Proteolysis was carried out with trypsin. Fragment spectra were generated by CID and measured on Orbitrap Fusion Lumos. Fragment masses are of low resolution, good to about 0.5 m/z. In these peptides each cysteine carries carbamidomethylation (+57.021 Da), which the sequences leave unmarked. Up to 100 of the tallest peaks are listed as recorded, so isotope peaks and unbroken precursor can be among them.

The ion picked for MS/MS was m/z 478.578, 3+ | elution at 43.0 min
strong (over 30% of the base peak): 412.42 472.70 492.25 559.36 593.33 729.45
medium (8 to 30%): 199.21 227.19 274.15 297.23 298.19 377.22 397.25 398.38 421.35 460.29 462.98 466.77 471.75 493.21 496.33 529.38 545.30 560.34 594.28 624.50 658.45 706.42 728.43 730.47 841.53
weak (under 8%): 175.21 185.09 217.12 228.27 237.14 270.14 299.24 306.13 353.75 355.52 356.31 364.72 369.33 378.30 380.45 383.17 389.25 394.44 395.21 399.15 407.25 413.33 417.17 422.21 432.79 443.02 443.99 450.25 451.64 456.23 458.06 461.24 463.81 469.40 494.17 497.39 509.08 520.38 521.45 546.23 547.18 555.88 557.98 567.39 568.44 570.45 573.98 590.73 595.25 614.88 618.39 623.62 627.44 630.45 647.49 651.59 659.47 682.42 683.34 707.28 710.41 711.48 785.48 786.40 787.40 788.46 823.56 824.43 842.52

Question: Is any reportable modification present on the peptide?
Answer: The answer is no.

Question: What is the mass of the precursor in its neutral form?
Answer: 1432.712 Da, the result of (m/z minus 1.00728) times 3.

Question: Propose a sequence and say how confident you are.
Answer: VHGYLGTITDAMR [0.98]

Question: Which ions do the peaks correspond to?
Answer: 175.21 y1, 237.14 b2, 297.23 y5(2+), 306.13 y2, 353.75 y6(2+), 364.72 b7(2+), 377.22 y3, 378.30 y3+i, 412.42 b8-18(2+), 421.35 b8(2+), 432.79 y8(2+), 462.98 b9-18(2+), 471.75 b9(2+), 472.70 precursor-18(3+), 492.25 y4, 493.21 y4+i, 529.38 b10(2+), 593.33 y5, 594.28 y5+i, 627.44 b6, 630.45 b12(2+), 706.42 y6, 707.28 y6+i, 710.41 b7-18, 711.48 b7-18+i, 728.43 b7, 841.53 b8, 842.52 b8+i

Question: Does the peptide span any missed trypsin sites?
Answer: The peptide contains none.